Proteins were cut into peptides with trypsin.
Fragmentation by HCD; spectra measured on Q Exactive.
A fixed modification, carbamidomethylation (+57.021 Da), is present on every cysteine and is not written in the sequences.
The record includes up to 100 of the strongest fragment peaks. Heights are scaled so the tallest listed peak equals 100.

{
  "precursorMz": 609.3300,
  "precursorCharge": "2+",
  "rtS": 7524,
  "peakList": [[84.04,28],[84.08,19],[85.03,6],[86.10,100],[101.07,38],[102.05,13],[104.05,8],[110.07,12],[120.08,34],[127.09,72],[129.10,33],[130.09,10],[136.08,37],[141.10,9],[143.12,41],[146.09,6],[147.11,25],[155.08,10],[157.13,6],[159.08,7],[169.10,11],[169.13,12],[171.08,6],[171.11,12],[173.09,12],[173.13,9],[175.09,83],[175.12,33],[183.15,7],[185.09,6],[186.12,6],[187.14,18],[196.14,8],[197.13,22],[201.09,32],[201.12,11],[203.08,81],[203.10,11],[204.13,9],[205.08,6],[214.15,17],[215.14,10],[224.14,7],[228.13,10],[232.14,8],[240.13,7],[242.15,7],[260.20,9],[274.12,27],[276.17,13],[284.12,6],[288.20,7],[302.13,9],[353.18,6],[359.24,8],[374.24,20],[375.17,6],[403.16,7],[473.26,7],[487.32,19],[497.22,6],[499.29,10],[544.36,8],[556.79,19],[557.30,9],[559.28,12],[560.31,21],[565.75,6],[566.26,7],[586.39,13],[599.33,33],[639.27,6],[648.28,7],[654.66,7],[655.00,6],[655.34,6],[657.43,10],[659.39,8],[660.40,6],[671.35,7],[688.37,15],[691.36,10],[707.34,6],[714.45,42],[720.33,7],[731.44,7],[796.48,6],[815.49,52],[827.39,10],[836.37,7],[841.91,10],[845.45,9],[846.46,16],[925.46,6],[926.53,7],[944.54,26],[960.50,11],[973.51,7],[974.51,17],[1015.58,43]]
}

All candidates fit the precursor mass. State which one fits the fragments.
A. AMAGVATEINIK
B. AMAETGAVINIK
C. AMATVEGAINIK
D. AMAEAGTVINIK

The answer is AMAETGAVINIK, option B.

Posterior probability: 0.99
Identified fragments:
  147.11 y_1+
  260.20 y_2+
  374.24 y_3+
  487.32 y_4+
  586.39 y_5+
  657.43 y_6+
  714.45 y_7+
  815.49 y_8+
  944.54 y_9+
  1015.58 y_10+
  203.08 b_2+
  274.12 b_3+
  403.16 b_4+
  129.10 y_1-H2O+
  130.09 y_1-NH3+
  926.53 y_9-H2O+
  499.29 y_10-H2O++
  175.09 a_2+
  375.17 a_4+
  228.13 internal GAV
  284.12 internal AET-H2O
  302.13 internal AET
  84.04 imm(E-H2O)
  84.08 imm(K-NH3)
  86.10 imm(L/I)
  102.05 imm(E)
  104.05 imm(M)